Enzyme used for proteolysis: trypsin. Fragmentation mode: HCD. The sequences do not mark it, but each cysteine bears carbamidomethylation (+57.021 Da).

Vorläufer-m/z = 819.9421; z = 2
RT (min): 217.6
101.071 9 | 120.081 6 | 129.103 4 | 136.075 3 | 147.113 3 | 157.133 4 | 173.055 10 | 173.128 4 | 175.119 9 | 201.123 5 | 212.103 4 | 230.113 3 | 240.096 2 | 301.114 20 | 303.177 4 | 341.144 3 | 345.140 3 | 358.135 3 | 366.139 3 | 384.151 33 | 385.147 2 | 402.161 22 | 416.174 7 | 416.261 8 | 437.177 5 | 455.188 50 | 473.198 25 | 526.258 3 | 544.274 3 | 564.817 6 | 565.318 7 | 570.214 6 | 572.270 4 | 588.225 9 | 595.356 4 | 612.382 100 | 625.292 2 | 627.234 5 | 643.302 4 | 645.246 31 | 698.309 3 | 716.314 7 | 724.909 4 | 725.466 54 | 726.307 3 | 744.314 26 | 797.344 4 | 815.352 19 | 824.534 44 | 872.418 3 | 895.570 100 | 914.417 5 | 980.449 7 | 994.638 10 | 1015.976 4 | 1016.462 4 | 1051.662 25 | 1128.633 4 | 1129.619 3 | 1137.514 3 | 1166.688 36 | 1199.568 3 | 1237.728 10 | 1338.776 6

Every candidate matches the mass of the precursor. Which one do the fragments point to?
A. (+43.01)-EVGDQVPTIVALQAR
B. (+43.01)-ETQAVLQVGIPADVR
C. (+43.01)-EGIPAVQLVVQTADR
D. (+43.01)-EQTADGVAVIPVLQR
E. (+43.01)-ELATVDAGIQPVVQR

It is D, (+43.01)-EQTADGVAVIPVLQR.

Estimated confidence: 99%
Assigned peaks: [(175.119, "y1"), (303.177, "y2"), (416.261, "y3"), (612.382, "y5"), (725.466, "y6"), (824.534, "y7"), (895.570, "y8"), (994.638, "y9"), (1051.662, "y10"), (1166.688, "y11"), (1237.728, "y12"), (1338.776, "y13"), (173.055, "b1"), (301.114, "b2"), (402.161, "b3"), (473.198, "b4"), (588.225, "b5"), (645.246, "b6"), (744.314, "b7"), (815.352, "b8"), (914.417, "b9"), (595.356, "y5-NH3"), (724.909, "y14-H2O^2"), (384.151, "b3-H2O"), (455.188, "b4-H2O"), (570.214, "b5-H2O"), (627.234, "b6-H2O"), (726.307, "b7-H2O"), (797.344, "b8-H2O"), (212.103, "int(QT-H2O)"), (230.113, "int(QT)"), (345.140, "int(TADG)"), (416.174, "int(QTAD)"), (101.071, "imm(Q)")]